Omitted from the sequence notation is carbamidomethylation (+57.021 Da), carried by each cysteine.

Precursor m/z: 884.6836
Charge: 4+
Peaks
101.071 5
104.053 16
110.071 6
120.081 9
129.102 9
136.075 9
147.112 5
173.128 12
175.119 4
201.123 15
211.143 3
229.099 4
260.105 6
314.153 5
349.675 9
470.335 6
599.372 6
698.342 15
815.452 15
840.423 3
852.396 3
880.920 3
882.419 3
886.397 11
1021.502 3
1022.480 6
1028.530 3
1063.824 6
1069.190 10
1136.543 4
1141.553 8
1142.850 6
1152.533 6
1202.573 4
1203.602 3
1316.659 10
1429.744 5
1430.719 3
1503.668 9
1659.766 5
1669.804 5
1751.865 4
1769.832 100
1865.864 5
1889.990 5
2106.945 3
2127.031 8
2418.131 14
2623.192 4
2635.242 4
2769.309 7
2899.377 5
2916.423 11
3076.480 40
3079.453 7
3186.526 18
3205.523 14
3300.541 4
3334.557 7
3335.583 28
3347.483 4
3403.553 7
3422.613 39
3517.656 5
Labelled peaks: 147.112 (y1), 470.335 (y4), 599.372 (y5), 815.452 (y7), 1316.659 (y12), 1429.744 (y13), 2916.423 (y26), 3076.480 (y27), 3335.583 (y29), 3422.613 (y30), 1141.553 (y30^3), 201.123 (b2), 2106.945 (b18), 129.102 (y1-18), 3186.526 (y28-18), 1659.766 (y29-17^2), 314.153 (b3-18), 1202.573 (b21-17^2), 173.128 (a2), 211.143 (int(PL)), 260.105 (int(MQ)), 101.071 (imm(Q)), 104.053 (imm(M)), 110.071 (imm(H)), 120.081 (imm(F))
Candidate sequences:
  ISMQCFDFTDSKGEPLHIINSSNVTDEPLLK | high, 90%
Modifications: only the fixed ones; Formula: C154H243N39O52S2; Calculated monoisotopic mass: 3534.7011 Da; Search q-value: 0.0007; Protein: Intermembrane lipid transfer protein VPS13C (VPS13C, Q709C8); Position in protein: 1477-1507; Species: Homo sapiens; Observed mass: 3534.705 Da; Stretches of unproven order: M3-Q4, F6-I18, N20-V24, T25-D26, P28-L30

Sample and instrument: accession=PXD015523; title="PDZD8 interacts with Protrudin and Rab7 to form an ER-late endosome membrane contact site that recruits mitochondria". Sample from Homo sapiens. Sample conditions: strain: HCT116; material: cells; treatment: DSP crosslinking; extract: immunoprecipitation, on-bead tryptic digest. The digesting enzyme was trypsin. Note that the instrument was Q Exactive Plus. The software merged each recognised isotope cluster into one peak at charge 1.